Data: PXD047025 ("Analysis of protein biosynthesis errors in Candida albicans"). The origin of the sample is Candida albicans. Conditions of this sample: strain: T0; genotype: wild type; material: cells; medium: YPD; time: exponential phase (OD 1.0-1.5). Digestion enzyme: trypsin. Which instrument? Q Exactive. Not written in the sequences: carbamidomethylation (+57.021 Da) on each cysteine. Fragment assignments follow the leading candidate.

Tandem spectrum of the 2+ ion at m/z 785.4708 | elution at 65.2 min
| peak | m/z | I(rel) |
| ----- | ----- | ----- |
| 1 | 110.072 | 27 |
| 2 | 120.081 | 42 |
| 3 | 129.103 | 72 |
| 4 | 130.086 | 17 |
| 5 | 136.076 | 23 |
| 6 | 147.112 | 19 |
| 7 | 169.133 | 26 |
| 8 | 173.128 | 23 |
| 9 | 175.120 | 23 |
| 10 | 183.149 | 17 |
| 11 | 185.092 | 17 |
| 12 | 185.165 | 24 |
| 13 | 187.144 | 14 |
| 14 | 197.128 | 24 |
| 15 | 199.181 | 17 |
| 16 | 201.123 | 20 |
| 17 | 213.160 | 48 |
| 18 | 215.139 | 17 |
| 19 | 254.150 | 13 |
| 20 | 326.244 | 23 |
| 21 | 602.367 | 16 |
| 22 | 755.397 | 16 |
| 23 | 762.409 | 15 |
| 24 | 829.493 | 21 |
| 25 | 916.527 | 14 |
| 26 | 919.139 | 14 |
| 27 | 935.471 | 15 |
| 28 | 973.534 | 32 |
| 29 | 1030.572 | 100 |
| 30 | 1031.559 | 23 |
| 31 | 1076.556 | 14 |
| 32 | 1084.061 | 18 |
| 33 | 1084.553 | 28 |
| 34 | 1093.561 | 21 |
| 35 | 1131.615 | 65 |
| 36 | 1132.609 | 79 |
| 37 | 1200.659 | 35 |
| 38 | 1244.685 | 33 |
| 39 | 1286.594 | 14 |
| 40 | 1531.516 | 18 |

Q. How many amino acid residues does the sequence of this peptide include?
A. Peptide length = 17 residues.

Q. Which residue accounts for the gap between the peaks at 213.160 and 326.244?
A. A gap of 113.084 fits leucine or isoleucine (L/I), residue mass 113.084.

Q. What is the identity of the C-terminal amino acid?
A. It is arginine (R).

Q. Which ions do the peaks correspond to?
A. 175.120 -> y1, 185.165 -> a2, 213.160 -> b2, 326.244 -> b3, 602.367 -> y6, 829.493 -> y9, 916.527 -> y10, 973.534 -> y11, 1030.572 -> y12, 1131.615 -> y13, 1132.609 -> y13 isotope, 1244.685 -> y14

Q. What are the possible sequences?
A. LVILTGGSGGLAAVVSR
How sure: 0.99

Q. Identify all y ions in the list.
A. y1, y6, y9, y10, y11, y12, y13 and y14.

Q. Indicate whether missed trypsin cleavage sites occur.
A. Count: 0.